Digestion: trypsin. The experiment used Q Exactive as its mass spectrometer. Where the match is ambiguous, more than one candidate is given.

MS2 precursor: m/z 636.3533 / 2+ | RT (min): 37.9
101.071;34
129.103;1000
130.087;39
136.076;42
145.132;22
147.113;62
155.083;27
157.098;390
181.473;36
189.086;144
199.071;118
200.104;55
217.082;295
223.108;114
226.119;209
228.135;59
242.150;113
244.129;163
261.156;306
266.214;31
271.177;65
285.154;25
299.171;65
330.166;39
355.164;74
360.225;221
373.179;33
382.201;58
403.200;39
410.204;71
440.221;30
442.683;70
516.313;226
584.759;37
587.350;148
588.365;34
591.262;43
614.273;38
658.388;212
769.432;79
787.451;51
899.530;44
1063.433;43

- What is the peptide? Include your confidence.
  {"GVSELQAAGVVNK": "99%"}

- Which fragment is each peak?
  101.071,immonium Q
129.103,a2
130.087,y1-NH3
147.113,y1
157.098,b2
189.086,int(SE-CO)
199.071,int(SE-H2O)
200.104,int(QA)
217.082,int(SE)
226.119,b3-H2O
228.135,int(AGV)
242.150,int(LQ)
244.129,b3
261.156,y2
299.171,int(AAGV)
330.166,int(SEL)
355.164,b4-H2O
360.225,y3
516.313,y5
587.350,y6
658.388,y7
899.530,y9

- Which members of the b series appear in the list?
  b2 and b3.

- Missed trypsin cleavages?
  None present.

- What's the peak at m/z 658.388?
  For m/z 658.388, the assignment is y7: the last 7 residues (AAGVVNK), charge 1+.

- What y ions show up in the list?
  y1, y2, y3, y5, y6, y7 and y9.